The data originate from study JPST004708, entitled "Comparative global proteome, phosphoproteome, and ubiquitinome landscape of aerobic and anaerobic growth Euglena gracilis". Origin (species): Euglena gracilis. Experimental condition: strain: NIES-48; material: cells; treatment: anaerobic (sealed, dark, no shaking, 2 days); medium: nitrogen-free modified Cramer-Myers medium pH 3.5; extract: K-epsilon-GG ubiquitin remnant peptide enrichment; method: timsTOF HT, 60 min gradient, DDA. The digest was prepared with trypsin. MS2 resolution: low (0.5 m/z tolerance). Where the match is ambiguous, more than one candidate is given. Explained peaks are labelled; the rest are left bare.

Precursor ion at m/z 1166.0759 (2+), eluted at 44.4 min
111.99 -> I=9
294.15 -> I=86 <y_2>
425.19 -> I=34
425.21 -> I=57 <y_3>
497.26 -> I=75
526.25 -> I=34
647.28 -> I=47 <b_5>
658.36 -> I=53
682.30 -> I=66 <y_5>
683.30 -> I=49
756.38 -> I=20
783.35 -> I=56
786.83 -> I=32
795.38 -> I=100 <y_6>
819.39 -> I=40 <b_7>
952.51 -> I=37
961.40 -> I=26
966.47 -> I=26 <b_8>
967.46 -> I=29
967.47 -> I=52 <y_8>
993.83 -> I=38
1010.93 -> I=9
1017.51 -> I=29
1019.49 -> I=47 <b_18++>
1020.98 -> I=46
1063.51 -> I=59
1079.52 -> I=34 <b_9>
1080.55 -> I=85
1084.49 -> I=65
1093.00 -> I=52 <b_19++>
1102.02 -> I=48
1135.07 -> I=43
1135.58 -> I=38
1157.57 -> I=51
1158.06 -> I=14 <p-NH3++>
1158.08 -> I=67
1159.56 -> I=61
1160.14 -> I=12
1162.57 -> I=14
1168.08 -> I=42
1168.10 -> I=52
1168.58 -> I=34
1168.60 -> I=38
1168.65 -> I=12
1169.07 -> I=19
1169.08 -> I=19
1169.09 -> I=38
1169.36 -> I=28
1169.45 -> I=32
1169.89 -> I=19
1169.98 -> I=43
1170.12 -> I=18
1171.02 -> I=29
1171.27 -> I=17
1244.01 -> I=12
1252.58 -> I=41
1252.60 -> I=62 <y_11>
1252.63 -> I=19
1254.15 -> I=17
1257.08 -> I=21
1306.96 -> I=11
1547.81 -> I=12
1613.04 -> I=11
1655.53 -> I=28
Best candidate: GLK(+114.04)M(+15.99)SATFIGNNTAIQEMFK (almost certain, 99%)
Mods: a diglycine remnant of ubiquitin on K3 and oxidation on M4
Monoisotopic mass: 2330.1399 Da
Mass error: -1.1 ppm
Bond coverage: 10 of 19
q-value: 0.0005
Observed mass: 2330.137 Da
Residues the ladder does not order: G1-S5, A6-T7, G10-N12, T13-A14, Q16-E17